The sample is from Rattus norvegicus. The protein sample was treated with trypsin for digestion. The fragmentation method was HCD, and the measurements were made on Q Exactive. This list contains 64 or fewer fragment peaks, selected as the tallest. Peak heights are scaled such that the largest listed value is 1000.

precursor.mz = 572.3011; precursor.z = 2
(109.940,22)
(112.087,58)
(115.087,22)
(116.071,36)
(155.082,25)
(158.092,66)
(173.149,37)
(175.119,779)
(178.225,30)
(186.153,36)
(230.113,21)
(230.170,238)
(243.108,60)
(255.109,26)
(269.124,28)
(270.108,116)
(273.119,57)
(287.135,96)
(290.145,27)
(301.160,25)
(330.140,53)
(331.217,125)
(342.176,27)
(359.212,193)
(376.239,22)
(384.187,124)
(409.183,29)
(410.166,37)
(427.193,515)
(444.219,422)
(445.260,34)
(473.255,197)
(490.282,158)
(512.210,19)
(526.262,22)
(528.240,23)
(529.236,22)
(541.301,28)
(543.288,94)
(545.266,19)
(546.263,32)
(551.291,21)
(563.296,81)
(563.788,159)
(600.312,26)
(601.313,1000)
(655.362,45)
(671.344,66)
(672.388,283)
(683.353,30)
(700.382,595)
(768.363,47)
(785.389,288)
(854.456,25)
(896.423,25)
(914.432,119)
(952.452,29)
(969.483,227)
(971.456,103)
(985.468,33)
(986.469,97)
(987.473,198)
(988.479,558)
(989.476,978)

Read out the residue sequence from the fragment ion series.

The precursor, m/z 572.3011 with charge state 2+, has neutral mass 1142.588 Da.

Here is the y series, read from the C-terminus and starting from water plus a proton (19.018):
y1 175.119: +156.101 = R
y2 290.145: +115.026 = D
y4 444.219: +154.074 = a mass that would fit G + P
y5 543.288: +99.069 = V
y6 671.344: +128.056 = Q
y7 785.389: +114.045 = N
Final y -> MH+: 358.21 = E with the terminal +229.16

From a start of one proton (1.007), the b ions read from the N-terminal end:
b1 359.212: +358.205 = E with the terminal +229.16
b2 473.255: +114.043 = N
b3 601.313: +128.058 = Q
b4 700.382: +99.069 = V
b6 854.456: +154.074 = a mass that would fit G + P
b7 969.483: +115.027 = D
Going from the last b ion to the whole peptide (MH+ minus water): 156.10 = R

Partial sequence: [+229.1629]-ENQV[154.074 Da]DR.

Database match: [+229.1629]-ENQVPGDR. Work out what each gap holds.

PG weighs 154.074, for the gap of 154.074.
The peptide's calculated mass is 1142.588 Da.

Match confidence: near certain
Interpreted peaks:
  175.12 y1
  290.15 y2
  444.22 y4
  543.29 y5
  671.34 y6
  785.39 y7
  359.21 b1
  473.26 b2
  601.31 b3
  700.38 b4
  854.46 b6
  969.48 b7
  158.09 y1-NH3
  273.12 y2-NH3
  330.14 y3-NH3
  427.19 y4-NH3
  526.26 y5-NH3
  768.36 y7-NH3
  683.35 b4-NH3
  952.45 b7-NH3
  331.22 a1
  445.26 a2
  672.39 a4
  563.30 prec-H2O++
  563.79 prec-NH3++
  155.08 internal PG
  243.11 internal NQ
  270.11 internal PGD
  342.18 internal NQV
  112.09 Imm-R-NH3
  230.17 cleaved tag